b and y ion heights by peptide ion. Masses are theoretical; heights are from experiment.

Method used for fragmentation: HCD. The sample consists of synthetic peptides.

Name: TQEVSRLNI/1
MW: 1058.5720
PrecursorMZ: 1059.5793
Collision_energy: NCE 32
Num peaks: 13
230.114 470 b2
246.145 80 y2
359.156 999 b3
458.225 529 b4
515.330 180 y4
545.257 90 b5
602.362 160 y5
701.358 480 b6
701.430 509 y6
814.442 250 b7
830.473 100 y7
928.485 410 b8
958.532 120 y8

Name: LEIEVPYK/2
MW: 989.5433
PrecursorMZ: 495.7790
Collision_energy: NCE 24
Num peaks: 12
147.113 20 y1
243.134 709 b2
310.176 10 y2
356.218 40 b3
374.716 70 y6²⁺
407.229 280 y3
485.261 20 b4
506.297 130 y4
584.329 10 b5
635.340 230 y5
748.424 999 y6
877.467 240 y7

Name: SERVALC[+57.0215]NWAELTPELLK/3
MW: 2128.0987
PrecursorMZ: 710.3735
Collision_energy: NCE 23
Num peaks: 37
147.113 90 y1
187.144 10 y3²⁺
260.197 60 y2
300.192 20 y5²⁺
350.716 10 y6²⁺
373.183 40 b3
373.281 20 y3
407.258 10 y7²⁺
408.705 50 b7²⁺
465.727 110 b8²⁺
471.779 20 y8²⁺
472.251 20 b4
507.298 90 y9²⁺
543.289 90 b5
558.766 709 b9²⁺
594.285 659 b10²⁺
599.376 599 y5
656.373 190 b6
657.359 80 y11²⁺
658.806 559 b11²⁺
700.424 729 y6
715.348 220 b12²⁺
737.374 70 y12²⁺
765.872 190 b13²⁺
813.508 669 y7
816.403 160 b7
878.920 20 b15²⁺
930.446 410 b8
935.462 50 b16²⁺
942.551 999 y8
957.019 20 y16²⁺
992.004 20 b17²⁺
1013.588 879 y9
1116.526 100 b9
1187.563 80 b10
1199.667 60 y10
1316.605 50 b11

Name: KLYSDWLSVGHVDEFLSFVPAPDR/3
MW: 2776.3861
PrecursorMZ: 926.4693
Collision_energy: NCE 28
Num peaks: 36
175.119 190 y1
242.186 110 b2
278.148 40 y5²⁺
387.199 80 y3
405.250 60 b3
555.289 999 y5
607.309 110 b5
643.830 320 b11²⁺
654.357 240 y6
693.364 110 b12²⁺
750.878 220 b13²⁺
793.388 70 b6
801.425 270 y7
815.399 400 b14²⁺
843.418 70 y15²⁺
888.457 679 y8
888.933 360 b15²⁺
892.952 50 y16²⁺
906.472 130 b7
936.468 110 y17²⁺
945.475 220 b16²⁺
988.991 100 b17²⁺
993.010 60 y18²⁺
993.504 80 b8
1001.541 310 y9
1062.526 110 b18²⁺
1086.050 100 y19²⁺
1092.572 70 b9
1112.060 300 b19²⁺
1148.610 130 y10
1149.594 130 b10
1187.079 120 y21²⁺
1268.611 170 y22²⁺
1277.652 60 y11
1325.153 70 y23²⁺
1392.679 140 y12

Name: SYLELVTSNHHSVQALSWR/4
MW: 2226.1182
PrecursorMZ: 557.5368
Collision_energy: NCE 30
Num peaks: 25
175.119 67 y1
251.103 488 b2
361.198 44 y2
364.187 67 b3
448.230 355 y3
493.229 67 b4
508.255 44 y13³⁺
541.278 111 y14³⁺
542.288 67 y9²⁺
561.314 178 y4
578.973 111 y15³⁺
610.818 89 y10²⁺
621.987 89 y16³⁺
632.352 311 y5
659.682 200 y17³⁺
667.839 22 y11²⁺
684.831 22 b12²⁺
711.355 222 y12²⁺
760.410 200 y6
761.879 999 y13²⁺
811.413 644 y14²⁺
867.955 599 y15²⁺
932.477 178 y16²⁺
946.510 178 y8
1083.569 111 y9

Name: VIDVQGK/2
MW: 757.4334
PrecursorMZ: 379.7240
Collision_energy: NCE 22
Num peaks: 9
204.134 40 y2
213.160 160 b2
328.187 20 b3
330.190 30 y6²⁺
332.193 40 y3
431.261 70 y4
546.288 999 y5
555.314 10 b5
659.372 260 y6

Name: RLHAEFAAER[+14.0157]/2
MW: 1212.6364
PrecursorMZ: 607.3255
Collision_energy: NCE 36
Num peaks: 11
189.135 150 y1
377.703 20 b6²⁺
413.222 20 b7²⁺
472.733 30 y8²⁺
478.288 20 b4
607.320 999 y5
807.400 40 y7
896.474 20 b8
944.458 40 y8
1025.516 40 b9
1057.542 20 y9

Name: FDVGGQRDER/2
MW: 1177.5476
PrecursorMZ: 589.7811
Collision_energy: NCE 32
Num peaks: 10
175.119 164 y1
263.103 96 b2
304.162 999 y2
409.199 27 y7²⁺
419.188 27 y3
458.733 972 y8²⁺
516.247 14 y9²⁺
760.370 27 y6
875.401 630 b8
1004.443 55 b9

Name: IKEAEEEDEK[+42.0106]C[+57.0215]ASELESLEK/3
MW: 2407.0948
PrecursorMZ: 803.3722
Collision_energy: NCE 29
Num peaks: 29
147.113 120 y1
242.186 80 b2
276.155 170 y2
371.229 70 b3
389.239 100 y3
442.266 60 b4
476.271 320 y4
571.309 130 b5
583.274 90 y10²⁺
605.314 280 y5
622.288 110 b10²⁺
668.327 120 y11²⁺
700.351 140 b6
702.303 40 b11²⁺
718.398 420 y6
737.822 20 b12²⁺
781.338 20 b13²⁺
829.394 170 b7
845.859 20 b14²⁺
847.441 350 y7
934.473 999 y8
944.421 240 b8
1005.510 699 y9
1073.463 270 b9
1131.502 20 b19²⁺
1165.541 629 y10
1243.569 220 b10
1335.646 60 y11
1403.599 20 b11

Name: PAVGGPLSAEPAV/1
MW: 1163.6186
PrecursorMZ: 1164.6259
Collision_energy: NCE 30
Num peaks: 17
169.097 100 b2
189.123 20 y2
268.166 130 b3
286.176 140 y3
325.187 170 b4
382.208 140 b5
415.219 40 y4
479.261 60 b6
592.345 340 b7
679.377 250 b8
750.414 250 b9
783.425 110 y8
840.446 40 y9
879.457 999 b10
897.468 40 y10
976.510 40 b11
1047.547 70 b12

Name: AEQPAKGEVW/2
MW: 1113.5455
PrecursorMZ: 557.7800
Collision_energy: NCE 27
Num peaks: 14
201.087 270 b2
205.097 400 y1
304.166 70 y2
329.146 210 b3
393.711 30 y7²⁺
406.201 10 b8²⁺
457.740 30 y8²⁺
497.235 10 b5
618.325 50 y5
689.362 30 y6
786.414 999 y7
811.394 140 b8
910.463 350 b9
914.473 80 y8

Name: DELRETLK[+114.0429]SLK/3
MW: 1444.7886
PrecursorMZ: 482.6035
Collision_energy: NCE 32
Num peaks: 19
147.113 260 y1
245.077 260 b2
257.635 20 b4²⁺
260.197 110 y2
295.187 10 y4²⁺
322.156 10 b5²⁺
347.229 340 y3
351.729 20 y5²⁺
372.680 30 b6²⁺
544.825 180 y8²⁺
589.367 509 y4
601.367 999 y9²⁺
643.305 90 b5
665.888 130 y10²⁺
702.451 130 y5
744.352 250 b6
803.499 30 y6
857.436 120 b7
932.541 20 y7

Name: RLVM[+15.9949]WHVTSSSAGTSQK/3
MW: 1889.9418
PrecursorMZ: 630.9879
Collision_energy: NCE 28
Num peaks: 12
147.113 143 y1
420.221 999 b6²⁺
469.755 571 b7²⁺
520.273 357 y5
678.342 143 y7
702.376 143 b5
714.856 143 b13²⁺
765.374 214 y8
839.435 214 b6
852.406 357 y9
953.453 999 y10
1052.522 285 y11

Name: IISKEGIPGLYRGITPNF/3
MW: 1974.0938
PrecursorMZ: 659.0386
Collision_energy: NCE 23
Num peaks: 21
166.086 230 y1
227.175 40 b2
280.129 30 y2
377.182 430 y3
448.266 10 b9²⁺
478.230 160 y4
504.808 10 b10²⁺
571.345 140 b5
617.833 100 y11²⁺
664.390 50 b12²⁺
692.901 10 b13²⁺
741.451 140 b7
749.443 330 b14²⁺
799.967 999 b15²⁺
804.436 10 y7
874.970 60 y16²⁺
895.525 20 b9
905.515 430 b17²⁺
931.512 20 y17²⁺
967.500 20 y8
1008.609 10 b10